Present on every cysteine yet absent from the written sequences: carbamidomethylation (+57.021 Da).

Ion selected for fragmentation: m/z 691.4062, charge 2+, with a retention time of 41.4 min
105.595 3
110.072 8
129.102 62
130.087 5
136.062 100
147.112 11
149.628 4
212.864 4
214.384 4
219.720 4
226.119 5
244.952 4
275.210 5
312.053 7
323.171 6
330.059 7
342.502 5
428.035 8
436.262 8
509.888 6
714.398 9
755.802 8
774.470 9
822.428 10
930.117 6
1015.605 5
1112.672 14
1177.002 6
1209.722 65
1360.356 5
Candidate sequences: {"TAPPQISAEVLKK": "99%"}
Explained intensity: 45%
Backbone bonds with an ion: 6 of 12
Labelled peaks:
- y1, 147.112
- y2, 275.210
- y7, 774.470
- y9, 1015.605
- y10, 1112.672
- y11, 1209.722
- y1-H2O, 129.102
- y1-NH3, 130.087
- int(PPQ), 323.171

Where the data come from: enzyme=trypsin.